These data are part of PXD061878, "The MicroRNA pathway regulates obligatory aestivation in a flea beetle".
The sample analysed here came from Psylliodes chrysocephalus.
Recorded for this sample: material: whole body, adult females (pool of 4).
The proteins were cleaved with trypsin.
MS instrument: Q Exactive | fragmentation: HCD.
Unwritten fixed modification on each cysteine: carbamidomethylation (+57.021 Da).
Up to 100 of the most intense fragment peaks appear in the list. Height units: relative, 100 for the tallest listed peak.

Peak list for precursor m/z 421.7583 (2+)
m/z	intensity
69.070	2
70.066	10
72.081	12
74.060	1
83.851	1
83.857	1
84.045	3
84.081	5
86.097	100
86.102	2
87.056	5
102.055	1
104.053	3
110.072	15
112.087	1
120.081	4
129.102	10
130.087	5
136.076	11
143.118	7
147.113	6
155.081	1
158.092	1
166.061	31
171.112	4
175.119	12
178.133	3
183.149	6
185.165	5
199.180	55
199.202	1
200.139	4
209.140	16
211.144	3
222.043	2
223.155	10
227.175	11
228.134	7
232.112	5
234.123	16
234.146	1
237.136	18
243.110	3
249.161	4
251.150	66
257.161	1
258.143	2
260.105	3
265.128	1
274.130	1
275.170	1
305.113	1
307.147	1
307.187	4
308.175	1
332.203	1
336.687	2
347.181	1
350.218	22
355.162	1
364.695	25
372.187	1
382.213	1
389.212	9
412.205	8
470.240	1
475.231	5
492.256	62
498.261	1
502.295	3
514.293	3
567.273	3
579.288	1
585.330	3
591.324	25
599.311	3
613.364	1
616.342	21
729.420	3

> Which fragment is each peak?
y1 147.113, y2 275.170, y3 389.212, y4 502.295, y5 616.342, y6 729.420, b2 227.175, y1-18 129.102, y1-17 130.087, y2-18 257.161, y2-17 258.143, y3-17 372.187, y5-17 599.311, a2 199.180, imm(Q-17) 84.045, imm(K-17) 84.081, imm(L/I) 86.097, imm(N) 87.056

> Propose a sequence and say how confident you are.
  IININQK - secure

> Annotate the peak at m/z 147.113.
Assignment for m/z 147.113: y1, i.e. the last residue (K), charge 1+.